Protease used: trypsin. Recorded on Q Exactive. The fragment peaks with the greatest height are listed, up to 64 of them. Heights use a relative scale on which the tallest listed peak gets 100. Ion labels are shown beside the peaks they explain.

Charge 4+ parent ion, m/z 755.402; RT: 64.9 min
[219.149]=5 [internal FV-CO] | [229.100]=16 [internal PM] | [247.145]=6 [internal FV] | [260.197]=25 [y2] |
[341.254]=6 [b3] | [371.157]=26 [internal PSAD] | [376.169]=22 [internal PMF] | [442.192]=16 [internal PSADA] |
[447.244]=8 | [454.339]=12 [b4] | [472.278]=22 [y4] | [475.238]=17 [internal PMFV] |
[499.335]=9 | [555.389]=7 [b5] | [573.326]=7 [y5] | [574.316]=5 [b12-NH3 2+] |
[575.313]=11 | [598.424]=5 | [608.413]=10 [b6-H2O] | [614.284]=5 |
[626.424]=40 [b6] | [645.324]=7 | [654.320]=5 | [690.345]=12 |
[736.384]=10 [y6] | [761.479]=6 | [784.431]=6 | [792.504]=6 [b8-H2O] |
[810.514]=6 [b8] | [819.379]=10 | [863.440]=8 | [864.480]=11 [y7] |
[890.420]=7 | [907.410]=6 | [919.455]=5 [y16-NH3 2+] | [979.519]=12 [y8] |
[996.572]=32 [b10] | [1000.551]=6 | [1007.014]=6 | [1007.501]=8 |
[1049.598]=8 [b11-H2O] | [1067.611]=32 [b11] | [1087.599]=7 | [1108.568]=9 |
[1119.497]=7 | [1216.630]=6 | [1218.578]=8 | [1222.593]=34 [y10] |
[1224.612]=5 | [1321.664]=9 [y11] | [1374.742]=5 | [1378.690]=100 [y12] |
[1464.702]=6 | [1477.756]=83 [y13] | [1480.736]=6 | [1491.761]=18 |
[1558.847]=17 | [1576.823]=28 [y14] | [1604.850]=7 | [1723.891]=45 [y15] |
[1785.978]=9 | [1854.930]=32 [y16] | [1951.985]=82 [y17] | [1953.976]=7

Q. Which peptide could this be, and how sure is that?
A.
1) KVIITAPSADAPMFVVGVNEDKYTPDLK: 99%

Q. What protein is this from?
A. Glyceraldehyde-3-phosphate dehydrogenase (TDH3, Q5ADM7), residues 117 to 144.

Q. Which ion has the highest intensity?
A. Assignment for m/z 1378.690: y12, i.e. the last 12 residues (GVNEDKYTPDLK), charge 1+.

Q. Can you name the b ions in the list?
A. b3, b4, b5, b6, b8, b10 and b11.